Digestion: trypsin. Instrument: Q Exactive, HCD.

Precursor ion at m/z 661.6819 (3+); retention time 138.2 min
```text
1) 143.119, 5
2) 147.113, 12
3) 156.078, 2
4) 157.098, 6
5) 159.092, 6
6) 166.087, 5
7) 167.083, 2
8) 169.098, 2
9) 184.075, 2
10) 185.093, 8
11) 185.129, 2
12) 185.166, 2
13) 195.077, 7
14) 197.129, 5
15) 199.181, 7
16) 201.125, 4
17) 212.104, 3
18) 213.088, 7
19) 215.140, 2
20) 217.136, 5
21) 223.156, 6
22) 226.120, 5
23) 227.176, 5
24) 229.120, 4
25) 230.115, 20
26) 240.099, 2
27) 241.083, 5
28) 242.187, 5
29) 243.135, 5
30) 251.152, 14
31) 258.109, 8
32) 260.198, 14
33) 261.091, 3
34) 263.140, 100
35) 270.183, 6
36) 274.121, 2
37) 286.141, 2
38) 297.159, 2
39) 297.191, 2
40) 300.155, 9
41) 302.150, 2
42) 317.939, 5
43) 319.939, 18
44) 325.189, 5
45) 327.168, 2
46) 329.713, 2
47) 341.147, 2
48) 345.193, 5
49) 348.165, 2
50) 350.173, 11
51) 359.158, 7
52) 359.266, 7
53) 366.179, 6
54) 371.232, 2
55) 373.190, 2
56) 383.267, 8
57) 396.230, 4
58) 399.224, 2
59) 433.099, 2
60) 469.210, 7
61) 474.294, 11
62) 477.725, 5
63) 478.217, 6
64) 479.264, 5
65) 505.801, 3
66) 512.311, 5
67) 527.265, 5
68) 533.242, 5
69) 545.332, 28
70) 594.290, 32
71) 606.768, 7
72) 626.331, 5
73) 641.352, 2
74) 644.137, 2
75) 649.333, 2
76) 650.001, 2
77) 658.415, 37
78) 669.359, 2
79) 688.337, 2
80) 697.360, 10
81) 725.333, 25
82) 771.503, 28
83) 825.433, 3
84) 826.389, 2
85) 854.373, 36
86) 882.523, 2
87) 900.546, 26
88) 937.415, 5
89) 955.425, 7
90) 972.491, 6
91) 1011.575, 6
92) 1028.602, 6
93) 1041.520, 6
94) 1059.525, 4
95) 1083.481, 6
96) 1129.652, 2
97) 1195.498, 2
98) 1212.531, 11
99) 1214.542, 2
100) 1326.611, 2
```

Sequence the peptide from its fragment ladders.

Neutral mass 1982.024 Da (precursor m/z 661.6819, 3+).

y series, reading in from the C-terminus, initial value water plus a proton (19.018):
y1 147.113: +128.095 = K
y2 260.198: +113.085 = L/I
y3 359.266: +99.068 = V
y4 474.294: +115.028 = D
y5 545.332: +71.038 = A
y6 658.415: +113.083 = L/I
y7 771.503: +113.088 = L/I
y8 900.546: +129.043 = E
y9 1028.602: +128.056 = Q
y10 1129.652: +101.050 = T
Gap from the last y ion to MH+: 853.38 = an open gap

b ions: N-terminus first, starting mass one proton (1.007):
b2 251.152: +250.145 = possibly H + L/I
b3 366.179: +115.027 = D
b4 479.264: +113.085 = L/I
b5 594.290: +115.026 = D
b6 725.333: +131.043 = M
b7 854.373: +129.040 = E
b8 955.425: +101.052 = T
b9 1083.481: +128.056 = Q
b10 1212.531: +129.050 = E

So far the sequence reads (250.145 Da)DLDMETQELLADVLK, with masses in place of the unread parts. I and L are not distinguished.

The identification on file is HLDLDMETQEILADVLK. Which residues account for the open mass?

250.145: HL, 250.143 by calculation
Peptide mass: 1982.003 Da (calculated).

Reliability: 0.99
Fragment assignments: 147.113 y1, 185.129 LA internal, 199.181 IL-CO internal, 201.125 LD-CO internal, 212.104 TQ-H2O internal, 215.140 EI-CO internal, 223.156 a2, 227.176 IL internal, 229.120 LD internal, 230.115 TQ internal, 240.099 QE-H2O internal, 242.187 y2-H2O, 243.135 EI internal, 251.152 b2, 258.109 QE internal, 260.198 y2, 261.091 ME internal, 286.141 ADV internal, 300.155 LAD internal, 329.713 y6(2+), 341.147 ETQ-H2O internal, 348.165 b3-H2O, 359.158 ETQ internal, 359.266 y3, 366.179 b3, 399.224 LADV internal, 469.210 b8-H2O(2+), 474.294 y4, 478.217 b8(2+), 479.264 b4, 505.801 y9-H2O(2+), 533.242 b9-H2O(2+), 545.332 y5, 594.290 b5, 606.768 b10(2+), 658.415 y6, 725.333 b6, 771.503 y7, 854.373 b7, 900.546 y8, 937.415 b8-H2O, 955.425 b8, 1011.575 y9-NH3, 1028.602 y9, 1083.481 b9, 1129.652 y10, 1195.498 b10-NH3, 1212.531 b10